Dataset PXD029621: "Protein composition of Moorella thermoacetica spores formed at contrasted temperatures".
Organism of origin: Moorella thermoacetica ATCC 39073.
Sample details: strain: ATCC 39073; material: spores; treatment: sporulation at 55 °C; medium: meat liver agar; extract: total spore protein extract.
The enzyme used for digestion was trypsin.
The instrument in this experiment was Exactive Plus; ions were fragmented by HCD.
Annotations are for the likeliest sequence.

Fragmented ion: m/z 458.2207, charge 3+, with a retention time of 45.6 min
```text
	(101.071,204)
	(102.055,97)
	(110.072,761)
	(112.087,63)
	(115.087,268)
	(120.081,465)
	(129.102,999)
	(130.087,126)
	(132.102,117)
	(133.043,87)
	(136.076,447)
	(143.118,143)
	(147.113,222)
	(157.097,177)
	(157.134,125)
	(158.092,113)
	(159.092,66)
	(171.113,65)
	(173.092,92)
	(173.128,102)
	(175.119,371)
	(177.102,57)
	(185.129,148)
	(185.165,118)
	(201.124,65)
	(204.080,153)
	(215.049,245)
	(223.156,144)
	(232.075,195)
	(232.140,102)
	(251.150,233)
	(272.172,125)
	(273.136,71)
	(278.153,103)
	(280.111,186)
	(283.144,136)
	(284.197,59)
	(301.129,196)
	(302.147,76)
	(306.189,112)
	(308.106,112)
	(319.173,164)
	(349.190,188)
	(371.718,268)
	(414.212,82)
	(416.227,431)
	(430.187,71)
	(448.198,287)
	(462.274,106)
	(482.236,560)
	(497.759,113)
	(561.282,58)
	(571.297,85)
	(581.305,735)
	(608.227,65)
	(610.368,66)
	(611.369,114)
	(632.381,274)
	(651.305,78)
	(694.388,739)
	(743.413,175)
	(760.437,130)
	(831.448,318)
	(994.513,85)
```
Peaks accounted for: 110.072 is H immonium; 112.087 is R-NH3 immonium; 120.081 is F immonium; 133.043 is C(cam) immonium; 136.076 is Y immonium; 158.092 is y(1)-NH3; 175.119 is y(1); 204.080 is a(2); 223.156 is internal HL-CO; 232.075 is b(2); 232.140 is y(2); 251.150 is internal HL; 273.136 is internal YH-CO; 280.111 is internal C(+57.02)F-CO; 301.129 is internal YH; 302.147 is y(3)-NH3; 308.106 is internal C(+57.02)F; 319.173 is y(3); 414.212 is internal YHL; 416.227 is y(7)²⁺; 448.198 is internal FYH; 482.236 is y(4); 497.759 is y(8)²⁺; 561.282 is internal FYHL; 571.297 is y(9)²⁺; 581.305 is y(5); 608.227 is internal C(+57.02)FYH; 651.305 is y(10)²⁺; 694.388 is y(6); 831.448 is y(7); 994.513 is y(8)
What it could be: {"AC(+57.02)FYHLVYSGR": "confident"}
Mods: carbamidomethylation on C2 | Chemical formula: C63H89N17O16S | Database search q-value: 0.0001 | Order not shown by the fragments: none
Likely interfering peptide: GVQGILAMK/2 at m/z 458.77, with 147.113 is y(1); 157.097 is b(2); 278.153 is y(2); 349.190 is y(3); 462.274 is y(4); 632.381 is y(6); 760.437 is y(7)